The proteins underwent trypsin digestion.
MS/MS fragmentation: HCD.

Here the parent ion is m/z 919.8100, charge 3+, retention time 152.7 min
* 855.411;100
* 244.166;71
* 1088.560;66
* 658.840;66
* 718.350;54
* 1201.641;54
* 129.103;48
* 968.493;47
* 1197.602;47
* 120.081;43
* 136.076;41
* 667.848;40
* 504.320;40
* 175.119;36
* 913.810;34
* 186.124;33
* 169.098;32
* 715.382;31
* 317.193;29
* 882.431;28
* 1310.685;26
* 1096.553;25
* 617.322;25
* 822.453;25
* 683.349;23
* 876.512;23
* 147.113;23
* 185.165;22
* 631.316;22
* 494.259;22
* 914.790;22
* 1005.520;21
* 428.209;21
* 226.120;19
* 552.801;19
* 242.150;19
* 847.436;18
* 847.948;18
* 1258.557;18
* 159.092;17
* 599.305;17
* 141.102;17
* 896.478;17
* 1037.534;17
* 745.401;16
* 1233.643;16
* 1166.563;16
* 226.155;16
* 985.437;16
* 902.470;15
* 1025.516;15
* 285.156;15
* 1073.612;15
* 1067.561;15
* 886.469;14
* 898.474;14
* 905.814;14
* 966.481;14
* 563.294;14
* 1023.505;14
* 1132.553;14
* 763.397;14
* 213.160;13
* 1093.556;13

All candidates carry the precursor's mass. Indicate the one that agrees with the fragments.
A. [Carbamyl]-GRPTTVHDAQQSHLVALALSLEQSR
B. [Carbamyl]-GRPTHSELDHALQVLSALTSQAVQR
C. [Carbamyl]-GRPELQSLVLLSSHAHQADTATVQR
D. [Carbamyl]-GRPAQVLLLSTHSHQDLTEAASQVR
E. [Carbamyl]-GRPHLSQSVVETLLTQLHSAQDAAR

E, peptide [Carbamyl]-GRPHLSQSVVETLLTQLHSAQDAAR.

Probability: 0.90
Ions assigned: {"y1": 175.12, "int. QL": 242.15, "y3": 317.19, "y8²⁺": 428.21, "b9-H2O²⁺": 494.26, "b10²⁺": 552.80, "int. PHLSQ": 563.29, "y11²⁺": 599.31, "b11²⁺": 617.32, "y6": 631.32, "b12-H2O²⁺": 658.84, "b12²⁺": 667.85, "b13-H2O²⁺": 715.38, "y7": 718.35, "b15-H2O²⁺": 822.45, "y8": 855.41, "prec-H2O³⁺": 913.81, "y9": 968.49, "b9": 1005.52, "y10": 1096.55, "y11": 1197.60, "b11": 1233.64, "y12": 1310.69}